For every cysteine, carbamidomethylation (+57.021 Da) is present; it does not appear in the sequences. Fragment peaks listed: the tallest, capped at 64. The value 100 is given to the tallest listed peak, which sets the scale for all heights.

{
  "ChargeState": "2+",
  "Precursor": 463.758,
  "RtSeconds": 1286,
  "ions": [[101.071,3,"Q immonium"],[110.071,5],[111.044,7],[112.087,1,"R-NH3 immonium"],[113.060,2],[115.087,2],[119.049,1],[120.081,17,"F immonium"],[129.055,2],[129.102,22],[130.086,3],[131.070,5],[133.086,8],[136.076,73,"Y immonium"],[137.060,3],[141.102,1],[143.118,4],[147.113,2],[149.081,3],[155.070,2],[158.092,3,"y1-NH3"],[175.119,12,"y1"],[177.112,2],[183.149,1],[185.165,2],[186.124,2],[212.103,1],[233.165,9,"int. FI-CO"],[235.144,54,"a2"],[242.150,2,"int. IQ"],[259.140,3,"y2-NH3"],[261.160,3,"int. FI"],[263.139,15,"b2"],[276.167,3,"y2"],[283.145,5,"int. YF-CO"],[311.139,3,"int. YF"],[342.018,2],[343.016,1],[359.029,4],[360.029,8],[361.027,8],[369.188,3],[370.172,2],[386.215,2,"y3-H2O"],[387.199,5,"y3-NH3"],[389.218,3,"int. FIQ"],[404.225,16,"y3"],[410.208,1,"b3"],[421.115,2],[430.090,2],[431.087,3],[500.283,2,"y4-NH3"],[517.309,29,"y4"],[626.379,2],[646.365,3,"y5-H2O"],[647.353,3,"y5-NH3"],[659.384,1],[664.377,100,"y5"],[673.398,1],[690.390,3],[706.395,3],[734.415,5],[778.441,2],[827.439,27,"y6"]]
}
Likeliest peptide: VYFIQTR (confidence 0.99)
Formula: C44H67N11O11
Calculated monoisotopic mass: 925.5022 Da
Intensity explained: 75%
Bonds covered: 6 of 6
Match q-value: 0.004
Termini: one end was not made by the enzyme
Order not fixed by the main ion series: none

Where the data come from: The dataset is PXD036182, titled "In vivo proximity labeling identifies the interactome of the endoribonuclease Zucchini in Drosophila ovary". Species sampled: Drosophila melanogaster. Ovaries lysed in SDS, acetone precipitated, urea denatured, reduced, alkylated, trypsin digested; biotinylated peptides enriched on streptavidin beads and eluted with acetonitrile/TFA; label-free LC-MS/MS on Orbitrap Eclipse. Recorded for this sample: material: ovary; genotype: transgenic Zucchini-TurboID; treatment: bait: Zucchini-TurboID; extract: streptavidin-enriched biotinylated peptides. Proteolysis was carried out with trypsin. MS/MS on Orbitrap Eclipse, fragmentation by HCD.